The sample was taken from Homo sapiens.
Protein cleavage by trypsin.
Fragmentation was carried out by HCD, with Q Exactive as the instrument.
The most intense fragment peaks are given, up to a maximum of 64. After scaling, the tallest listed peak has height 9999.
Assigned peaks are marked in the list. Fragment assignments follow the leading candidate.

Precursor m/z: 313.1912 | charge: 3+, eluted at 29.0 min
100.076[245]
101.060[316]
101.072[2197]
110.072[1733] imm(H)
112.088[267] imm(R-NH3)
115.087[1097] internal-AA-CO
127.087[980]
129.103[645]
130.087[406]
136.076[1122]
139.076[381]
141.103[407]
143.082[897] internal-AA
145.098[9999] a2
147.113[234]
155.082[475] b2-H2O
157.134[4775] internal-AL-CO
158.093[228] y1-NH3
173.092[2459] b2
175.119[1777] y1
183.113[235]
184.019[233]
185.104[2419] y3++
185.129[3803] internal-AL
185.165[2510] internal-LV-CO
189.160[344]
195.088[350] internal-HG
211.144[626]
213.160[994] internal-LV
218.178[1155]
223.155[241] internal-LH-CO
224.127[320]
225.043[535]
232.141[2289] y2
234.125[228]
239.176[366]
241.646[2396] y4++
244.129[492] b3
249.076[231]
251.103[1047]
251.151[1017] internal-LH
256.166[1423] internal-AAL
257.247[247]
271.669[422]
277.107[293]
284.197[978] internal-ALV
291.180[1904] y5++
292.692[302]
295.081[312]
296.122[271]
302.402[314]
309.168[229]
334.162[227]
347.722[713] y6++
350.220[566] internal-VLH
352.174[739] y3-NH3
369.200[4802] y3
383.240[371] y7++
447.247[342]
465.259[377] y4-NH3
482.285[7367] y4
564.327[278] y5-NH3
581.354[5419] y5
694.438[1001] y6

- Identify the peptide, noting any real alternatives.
  TAALVLHGR
Estimated confidence: 0.99

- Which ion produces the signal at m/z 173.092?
  The peak at m/z 173.092 belongs to b2, i.e. the first 2 residues (TA), charge 1+.

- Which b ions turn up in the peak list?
  b2 and b3.

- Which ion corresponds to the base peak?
  The peak at m/z 145.098 is a2: the first 2 residues (TA), charge 1+, minus CO.

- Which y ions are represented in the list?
  y1, y2, y3, y4, y5, y6 and y7.